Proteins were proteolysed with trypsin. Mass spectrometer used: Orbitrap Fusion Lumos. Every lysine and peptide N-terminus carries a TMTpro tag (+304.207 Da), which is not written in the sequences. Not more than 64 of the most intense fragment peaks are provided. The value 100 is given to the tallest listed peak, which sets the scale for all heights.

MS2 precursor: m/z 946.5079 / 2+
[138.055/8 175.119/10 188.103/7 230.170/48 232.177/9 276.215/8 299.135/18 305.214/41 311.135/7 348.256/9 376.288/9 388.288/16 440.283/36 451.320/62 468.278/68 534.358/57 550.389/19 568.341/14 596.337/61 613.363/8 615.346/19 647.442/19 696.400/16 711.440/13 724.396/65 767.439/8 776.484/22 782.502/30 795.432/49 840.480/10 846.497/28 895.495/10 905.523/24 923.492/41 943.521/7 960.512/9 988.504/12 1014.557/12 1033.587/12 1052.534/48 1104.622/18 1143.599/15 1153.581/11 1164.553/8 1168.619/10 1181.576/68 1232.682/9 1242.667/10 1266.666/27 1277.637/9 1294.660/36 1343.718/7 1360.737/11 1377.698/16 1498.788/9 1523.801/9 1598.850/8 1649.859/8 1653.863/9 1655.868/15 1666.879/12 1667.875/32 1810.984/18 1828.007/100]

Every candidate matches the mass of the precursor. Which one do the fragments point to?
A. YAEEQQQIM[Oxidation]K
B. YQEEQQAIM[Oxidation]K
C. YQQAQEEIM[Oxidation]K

Option C: YQQAQEEIM[Oxidation]K. Per candidate, the matched b and y ions number 5 for A, 6 for B and 12 for C.

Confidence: 99%
Interpreted peaks: 305.214 is cleaved tag, 440.283 is a(1), 451.320 is y(1), 468.278 is b(1), 534.358 is y(2)-CH4SO, 568.341 is a(2), 596.337 is b(2), 647.442 is y(3)-CH4SO, 696.400 is a(3), 711.440 is y(3), 724.396 is b(3), 767.439 is a(4), 776.484 is y(4)-CH4SO, 795.432 is b(4), 840.480 is y(4), 895.495 is a(5), 905.523 is y(5)-CH4SO, 923.492 is b(5), 1033.587 is y(6)-CH4SO, 1052.534 is b(6), 1104.622 is y(7)-CH4SO, 1153.581 is a(7), 1164.553 is b(7)-NH3, 1168.619 is y(7), 1181.576 is b(7), 1232.682 is y(8)-CH4SO, 1266.666 is a(8), 1277.637 is b(8)-NH3, 1294.660 is b(8), 1360.737 is y(9)-CH4SO, 1377.698 is b(9)-CH4SO